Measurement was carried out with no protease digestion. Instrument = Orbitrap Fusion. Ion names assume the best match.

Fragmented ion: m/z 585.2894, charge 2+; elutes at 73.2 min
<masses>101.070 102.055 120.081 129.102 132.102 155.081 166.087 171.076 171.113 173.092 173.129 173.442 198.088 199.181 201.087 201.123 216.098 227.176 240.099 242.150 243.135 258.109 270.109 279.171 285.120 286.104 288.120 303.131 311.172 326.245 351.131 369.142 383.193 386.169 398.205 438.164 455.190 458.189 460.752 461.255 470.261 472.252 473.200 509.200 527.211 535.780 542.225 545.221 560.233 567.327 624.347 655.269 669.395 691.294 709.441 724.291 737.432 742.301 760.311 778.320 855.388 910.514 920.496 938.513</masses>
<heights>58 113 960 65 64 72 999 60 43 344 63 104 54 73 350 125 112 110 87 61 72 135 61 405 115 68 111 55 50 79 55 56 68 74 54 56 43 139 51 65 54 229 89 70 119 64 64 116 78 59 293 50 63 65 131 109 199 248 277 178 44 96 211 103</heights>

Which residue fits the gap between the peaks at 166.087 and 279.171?
The gap amounts to 113.084; the matching residue is leucine or isoleucine (L/I) at residue mass 113.084.

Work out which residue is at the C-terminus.
Residue: phenylalanine (F).

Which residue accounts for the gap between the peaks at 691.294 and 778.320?
With a residue mass of 87.032, serine (S) matches the gap of 87.026.

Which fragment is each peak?
mz,ion
166.087,y(1)
279.171,y(2)
201.087,b(2)
288.120,b(3)
691.294,b(7)
778.320,b(8)
270.109,b(3)-18
458.189,b(5)-18
545.221,b(6)-18
760.311,b(8)-18
173.092,a(2)
173.129,internal SL-28
198.088,internal SQ-18
199.181,internal LL-28
201.123,internal SL
216.098,internal SQ
227.176,internal LL
285.120,internal SQS-18
303.131,internal SQS
101.070,immonium Q
102.055,immonium E
120.081,immonium F

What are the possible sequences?
AESSTSQSLLF (confidence 0.99)

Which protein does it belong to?
Nuclear pore complex protein Nup153 (NUP153, P49790), residues 1244 to 1254.

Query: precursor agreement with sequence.
Since the calculated m/z is 585.2879, the error works out to +2.6 ppm.

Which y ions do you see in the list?
y1 and y2.